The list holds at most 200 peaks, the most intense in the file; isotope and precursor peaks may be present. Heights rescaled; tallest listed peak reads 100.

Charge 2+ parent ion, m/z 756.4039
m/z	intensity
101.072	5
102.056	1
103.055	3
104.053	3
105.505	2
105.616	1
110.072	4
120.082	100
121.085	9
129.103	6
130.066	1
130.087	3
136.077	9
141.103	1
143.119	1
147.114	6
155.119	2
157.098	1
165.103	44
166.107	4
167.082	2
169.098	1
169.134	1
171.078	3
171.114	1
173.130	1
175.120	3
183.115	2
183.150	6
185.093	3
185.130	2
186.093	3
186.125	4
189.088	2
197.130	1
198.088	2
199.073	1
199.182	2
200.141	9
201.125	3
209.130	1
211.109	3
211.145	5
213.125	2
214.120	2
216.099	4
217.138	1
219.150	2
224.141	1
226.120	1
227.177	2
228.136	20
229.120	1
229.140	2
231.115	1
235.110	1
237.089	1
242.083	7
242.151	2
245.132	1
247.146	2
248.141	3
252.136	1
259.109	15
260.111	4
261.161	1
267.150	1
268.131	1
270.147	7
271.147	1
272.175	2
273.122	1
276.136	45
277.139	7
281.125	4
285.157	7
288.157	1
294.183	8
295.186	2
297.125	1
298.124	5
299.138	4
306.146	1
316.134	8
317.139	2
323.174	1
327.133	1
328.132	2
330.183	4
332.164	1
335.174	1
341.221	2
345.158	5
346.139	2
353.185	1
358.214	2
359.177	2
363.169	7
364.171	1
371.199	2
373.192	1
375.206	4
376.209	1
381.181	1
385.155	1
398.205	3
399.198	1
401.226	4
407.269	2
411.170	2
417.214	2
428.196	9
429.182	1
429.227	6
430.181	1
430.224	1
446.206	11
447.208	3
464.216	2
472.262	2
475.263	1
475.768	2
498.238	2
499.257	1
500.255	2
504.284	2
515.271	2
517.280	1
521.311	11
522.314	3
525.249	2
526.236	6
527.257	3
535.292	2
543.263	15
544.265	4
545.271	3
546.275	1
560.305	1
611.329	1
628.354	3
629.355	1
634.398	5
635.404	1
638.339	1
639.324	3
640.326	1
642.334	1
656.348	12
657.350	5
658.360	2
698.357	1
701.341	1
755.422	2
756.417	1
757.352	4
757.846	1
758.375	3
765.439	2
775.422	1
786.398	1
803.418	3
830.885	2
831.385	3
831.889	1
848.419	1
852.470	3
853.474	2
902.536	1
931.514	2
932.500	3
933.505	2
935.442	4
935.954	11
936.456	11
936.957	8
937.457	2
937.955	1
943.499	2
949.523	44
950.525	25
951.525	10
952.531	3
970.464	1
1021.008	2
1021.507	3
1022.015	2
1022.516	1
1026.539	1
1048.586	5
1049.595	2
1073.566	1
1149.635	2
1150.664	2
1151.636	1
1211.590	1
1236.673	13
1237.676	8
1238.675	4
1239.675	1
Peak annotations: y1 147.114, y2 294.183, y3 407.269, y4 521.311, y5 634.398, y6 765.439, y7 852.470, y8 949.523, y8^2 475.263, y9 1048.586, y10 1149.635, y11 1236.673, b2 276.136, b3 363.169, b4 464.216, y1-18 129.103, y1-17 130.087, y4-17 504.284, y8-18 931.514, y8-17 932.500, b2-17 259.109, b3-18 345.158, b3-17 346.139, b4-18 446.206, b6-18 642.334, a2 248.141, a3 335.174, PS-28 internal 157.098, PS-18 internal 167.082, VP-28 internal 169.134, ST-18 internal 171.078, TV-28 internal 173.130, TV-18 internal 183.115, PS internal 185.093, ST internal 189.088, VP internal 197.130, QS-18 internal 198.088, IN-28 internal 200.141, TV internal 201.125, QS internal 216.099, MI-28 internal 217.138, IN internal 228.136, MI internal 245.132, IF internal 261.161, STV-18 internal 270.147, STV internal 288.157, PSM-18 internal 298.124, PSM internal 316.134, SMI internal 332.164, INI internal 341.221, MIN internal 359.177, NIF internal 375.206, MINI internal 472.262, PSMIN internal 543.263, PSMINI internal 656.348, immonium Q 101.072, immonium M 104.053, immonium F 120.082, immonium F isotope 121.085, IN internal isotope 229.140, b2-17 isotope 260.111, STV-18 internal isotope 271.147, b2 isotope 277.139, y2 isotope 295.186, PSM internal isotope 317.139, b3 isotope 364.171, NIF internal isotope 376.209, b4-18 isotope 447.208, y4 isotope 522.314, PSMIN internal isotope 544.265, PSMIN internal 2nd isotope 545.271, PSMIN internal 3rd isotope 546.275, y5 isotope 635.404, PSMINI internal isotope 657.350, y7 isotope 853.474, y8-17 isotope 933.505, y8 isotope 950.525, y8 2nd isotope 951.525, y8 3rd isotope 952.531, y9 isotope 1049.595, y11 isotope 1237.676, y11 2nd isotope 1238.675, y11 3rd isotope 1239.675
Candidate sequences:
1. FQSTVPSMINIFK: secure, 99%
PTMs: none | Calculated monoisotopic mass: 1510.7854 Da | Precursor error: +5.2 ppm | Protein: IPO4/5-like TPR repeats domain-containing protein (CAALFM_C105630CA, A0A1D8PDL7) | Position in protein: 210-222 | Order not shown by the fragments: F1-Q2

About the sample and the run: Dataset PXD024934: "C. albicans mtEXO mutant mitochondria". Organism: Candida albicans. Experimental condition: material: isolated mitochondria; extract: FASP trypsin digest. The protein sample was treated with trypsin for digestion. Spectra from LTQ Orbitrap Elite, fragmentation method HCD.